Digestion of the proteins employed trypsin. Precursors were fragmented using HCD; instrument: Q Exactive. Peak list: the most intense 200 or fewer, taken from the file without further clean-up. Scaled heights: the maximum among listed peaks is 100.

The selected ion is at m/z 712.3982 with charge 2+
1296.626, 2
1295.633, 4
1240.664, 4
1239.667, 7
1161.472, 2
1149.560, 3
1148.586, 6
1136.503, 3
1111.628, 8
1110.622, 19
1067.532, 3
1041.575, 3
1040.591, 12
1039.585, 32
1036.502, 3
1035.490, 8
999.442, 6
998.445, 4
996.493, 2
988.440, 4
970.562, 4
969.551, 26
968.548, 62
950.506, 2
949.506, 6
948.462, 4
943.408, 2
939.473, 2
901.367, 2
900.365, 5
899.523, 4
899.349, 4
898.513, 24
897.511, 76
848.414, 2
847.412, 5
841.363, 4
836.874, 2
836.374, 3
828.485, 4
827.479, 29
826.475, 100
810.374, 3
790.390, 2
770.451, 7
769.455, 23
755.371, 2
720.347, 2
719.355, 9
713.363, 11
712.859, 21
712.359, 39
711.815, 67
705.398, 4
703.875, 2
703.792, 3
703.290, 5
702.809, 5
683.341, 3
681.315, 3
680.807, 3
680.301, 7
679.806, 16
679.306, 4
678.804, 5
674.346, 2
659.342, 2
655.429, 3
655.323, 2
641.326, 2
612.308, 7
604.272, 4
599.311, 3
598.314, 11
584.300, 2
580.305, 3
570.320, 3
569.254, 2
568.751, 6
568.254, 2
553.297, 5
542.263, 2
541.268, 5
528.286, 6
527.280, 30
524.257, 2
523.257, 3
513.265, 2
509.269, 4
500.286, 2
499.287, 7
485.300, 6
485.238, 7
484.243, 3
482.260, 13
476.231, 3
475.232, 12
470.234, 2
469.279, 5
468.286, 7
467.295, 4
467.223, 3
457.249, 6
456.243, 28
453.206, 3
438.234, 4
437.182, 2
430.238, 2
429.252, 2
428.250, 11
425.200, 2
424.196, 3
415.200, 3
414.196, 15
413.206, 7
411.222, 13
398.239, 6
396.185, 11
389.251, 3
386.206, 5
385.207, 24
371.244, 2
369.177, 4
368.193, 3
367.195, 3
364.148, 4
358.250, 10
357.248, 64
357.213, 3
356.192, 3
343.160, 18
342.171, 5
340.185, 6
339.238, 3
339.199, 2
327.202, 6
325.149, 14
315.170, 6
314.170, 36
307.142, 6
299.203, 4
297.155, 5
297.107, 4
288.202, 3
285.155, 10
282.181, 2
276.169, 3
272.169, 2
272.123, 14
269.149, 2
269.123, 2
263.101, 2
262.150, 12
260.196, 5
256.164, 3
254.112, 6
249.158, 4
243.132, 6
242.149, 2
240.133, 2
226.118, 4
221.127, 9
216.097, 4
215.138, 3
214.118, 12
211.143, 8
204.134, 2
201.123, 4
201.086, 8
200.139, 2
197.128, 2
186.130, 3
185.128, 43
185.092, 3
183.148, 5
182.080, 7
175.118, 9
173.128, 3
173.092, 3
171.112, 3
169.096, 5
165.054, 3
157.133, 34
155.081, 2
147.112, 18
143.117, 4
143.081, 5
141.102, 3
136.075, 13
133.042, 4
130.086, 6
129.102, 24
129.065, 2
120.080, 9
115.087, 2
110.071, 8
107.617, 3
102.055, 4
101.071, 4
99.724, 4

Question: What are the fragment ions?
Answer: 147.112 (y1+ +K), 260.196 (y2+ +L), 357.248 (y3+ +P), 769.455 (y8+), 826.475 (y9+ +G), 897.511 (y10+ +A), 968.548 (y11+ +A), 1039.585 (y12+ +A), 1110.622 (y13+ +A), 1239.667 (y14+ +E), 185.128 (b2+ +AL), 314.170 (b3+ +E), 385.207 (b4+ +A), 456.243 (b5+ +A), 527.280 (b6+ +A), 598.314 (b7+ +A), 129.102 (y1-H2O+), 130.086 (y1-NH3+), 339.238 (y3-H2O+), 467.295 (y4-H2O+), 367.195 (b4-H2O+), 438.234 (b5-H2O+), 509.269 (b6-H2O+), 580.305 (b7-H2O+), 157.133 (a2+), 357.213 (a4+), 428.250 (a5+), 499.287 (a6+), 570.320 (a7+), 115.087 (internal AA-CO), 129.065 (internal AG), 143.081 (internal AA), 143.117 (internal GL-CO), 171.112 (internal GL), 173.092 (internal EA-CO), 183.148 (internal PL-CO), 201.086 (internal EA), 211.143 (internal PL), 214.118 (internal AAA), 215.138 (internal LE-CO), 226.118 (internal QP), 242.149 (internal LQ), 243.132 (internal LE), 254.112 (internal EAA-H2O), 272.123 (internal EAA), 285.155 (internal AAAA), 339.199 (internal LQP), 343.160 (internal EAAA), 356.192 (internal GGLQ), 101.071 (Imm-Q), 102.055 (Imm-E), 186.130 (b2+ isotope), 315.170 (b3+ isotope), 358.250 (y3+ isotope), 429.252 (a5+ isotope), 457.249 (b5+ isotope), 500.286 (a6+ isotope), 528.286 (b6+ isotope), 770.451 (y8+ isotope), 827.479 (y9+ isotope), 828.485 (y9+ 2nd isotope), 898.513 (y10+ isotope), 899.523 (y10+ 2nd isotope), 969.551 (y11+ isotope), 970.562 (y11+ 2nd isotope), 1040.591 (y12+ isotope), 1111.628 (y13+ isotope), 1240.664 (y14+ isotope)

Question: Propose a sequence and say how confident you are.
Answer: ALEAAAAGGGGLQPLK
Match confidence: 0.99